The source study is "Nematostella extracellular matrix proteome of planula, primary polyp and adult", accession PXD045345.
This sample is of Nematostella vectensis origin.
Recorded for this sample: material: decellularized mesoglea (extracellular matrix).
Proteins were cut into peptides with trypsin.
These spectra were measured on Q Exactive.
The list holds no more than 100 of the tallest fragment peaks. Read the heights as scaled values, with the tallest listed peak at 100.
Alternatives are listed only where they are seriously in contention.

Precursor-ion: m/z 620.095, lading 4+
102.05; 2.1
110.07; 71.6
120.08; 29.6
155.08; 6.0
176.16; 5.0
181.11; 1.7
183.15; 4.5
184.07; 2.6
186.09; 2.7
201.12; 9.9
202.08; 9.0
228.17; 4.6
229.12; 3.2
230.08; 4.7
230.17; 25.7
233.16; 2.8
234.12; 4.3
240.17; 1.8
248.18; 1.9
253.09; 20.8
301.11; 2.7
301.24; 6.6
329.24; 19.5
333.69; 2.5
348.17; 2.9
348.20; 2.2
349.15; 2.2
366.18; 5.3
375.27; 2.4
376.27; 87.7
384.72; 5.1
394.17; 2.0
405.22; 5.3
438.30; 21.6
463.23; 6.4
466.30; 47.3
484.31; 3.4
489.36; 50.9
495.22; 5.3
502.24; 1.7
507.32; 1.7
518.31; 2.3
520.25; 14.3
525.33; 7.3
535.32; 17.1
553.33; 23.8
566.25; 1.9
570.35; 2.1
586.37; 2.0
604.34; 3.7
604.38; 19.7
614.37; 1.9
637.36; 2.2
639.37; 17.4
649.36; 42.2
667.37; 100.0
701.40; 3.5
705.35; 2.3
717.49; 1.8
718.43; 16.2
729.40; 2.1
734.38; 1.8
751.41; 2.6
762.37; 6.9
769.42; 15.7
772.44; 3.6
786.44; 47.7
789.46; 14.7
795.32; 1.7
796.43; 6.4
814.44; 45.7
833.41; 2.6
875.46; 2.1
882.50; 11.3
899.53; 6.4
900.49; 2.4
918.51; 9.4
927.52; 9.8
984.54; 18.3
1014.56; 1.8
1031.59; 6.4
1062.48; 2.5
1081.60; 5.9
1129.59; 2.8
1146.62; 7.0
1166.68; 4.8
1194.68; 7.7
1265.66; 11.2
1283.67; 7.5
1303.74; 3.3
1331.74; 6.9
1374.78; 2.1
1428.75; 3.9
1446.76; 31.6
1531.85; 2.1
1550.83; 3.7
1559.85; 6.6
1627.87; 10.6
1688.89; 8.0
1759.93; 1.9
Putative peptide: [+229.1629]-VHSNFLGPLHDLEANDLK[+229.1629]
P(correct): 99%
Modifications: a TMT 6/10/11-plex tag on the N-terminus and a TMT 6/10/11-plex tag on K18
Matched intensity: 88%
Backbone bonds with an ion: 17 of 17
Assigned peaks:
b4: 667.37
y1: 376.27
imm. H: 110.07
y2: 489.36
a5: 786.44
b2: 466.30
b5: 814.44
b4-H2O: 649.36
b11: 1446.76
imm. F: 120.08
cleaved tag: 230.17
b3: 553.33
a2: 438.30
int HD: 253.09
y3: 604.38
b1: 329.24
b7: 984.54
a4: 639.37
b3-H2O: 535.32
y4: 718.43
y5: 789.46
y9-H2O: 1265.66
int DL-CO: 201.12
b6: 927.52
y6: 918.51
int SN: 202.08
b13: 1688.89
b9: 1194.68
y9: 1283.67
a3: 525.33
y8: 1146.62
b10: 1331.74
a1: 301.24
b12: 1559.85
y7: 1031.59
int PLHD: 463.23
a6: 899.53
b5-H2O: 796.43
int GP: 155.08
b8: 1081.60
int HDLE: 495.22
int GPLH: 405.22
int LHD: 366.18
a9: 1166.68
int ND: 230.08
b11-H2O: 1428.75
y14(3+): 604.34
y12: 1550.83
y5-NH3: 772.44
y4-NH3: 701.40
a10: 1303.74
int DL: 229.12
y8-NH3: 1129.59
int AN: 186.09
int AND: 301.11
int SN-H2O: 184.07
y6-H2O: 900.49
int PLHDLE: 705.35
int SNF: 349.15
int PLH: 348.20
imm. E: 102.05
a12: 1531.85
y3-H2O: 586.37
b14: 1759.93
y7-NH3: 1014.56